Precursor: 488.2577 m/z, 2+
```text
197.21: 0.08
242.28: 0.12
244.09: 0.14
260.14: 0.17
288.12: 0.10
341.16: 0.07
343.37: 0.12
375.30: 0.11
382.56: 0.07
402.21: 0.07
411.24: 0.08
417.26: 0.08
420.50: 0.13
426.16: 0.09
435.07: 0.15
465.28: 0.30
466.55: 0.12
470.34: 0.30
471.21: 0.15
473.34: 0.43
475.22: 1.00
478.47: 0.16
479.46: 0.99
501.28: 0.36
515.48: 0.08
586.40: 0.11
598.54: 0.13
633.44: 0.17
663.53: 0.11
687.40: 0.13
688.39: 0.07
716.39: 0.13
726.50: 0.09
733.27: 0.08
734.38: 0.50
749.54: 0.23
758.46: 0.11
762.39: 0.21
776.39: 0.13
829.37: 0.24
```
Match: AAVTGTSQLQ
Confidence: 99%
Alternative assignments: nothing close
PTMs: none; Monoisotopic mass: 974.5033 Da; Error: -2.5 ppm; Explained intensity: 45%; Cleavages seen: 5 of 9; Organism: Myxococcus xanthus
Peak assignments:
* 260.14 = y2
* 475.22 = y4
* 479.46 = prec-H2O(2+)
* 501.28 = b6
* 633.44 = y6
* 716.39 = b8
* 734.38 = y7
* 829.37 = b9

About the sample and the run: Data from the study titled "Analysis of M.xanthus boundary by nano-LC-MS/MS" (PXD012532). The origin of the sample is Myxococcus xanthus DK 1622. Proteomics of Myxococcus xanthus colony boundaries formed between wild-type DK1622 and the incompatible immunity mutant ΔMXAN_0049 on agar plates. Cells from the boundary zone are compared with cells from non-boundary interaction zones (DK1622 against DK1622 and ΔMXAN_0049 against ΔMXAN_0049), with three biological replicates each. Recorded for this sample: strain: DK1622; material: colony cells from interaction zone; medium: CTT agar (1.5%); pairing: wild type with wild type (non-boundary); genotype: wild type. Digestion enzyme: trypsin. MS/MS on LTQ Orbitrap Velos, fragmentation by CID. Fragment m/z values are accurate only to about 0.5.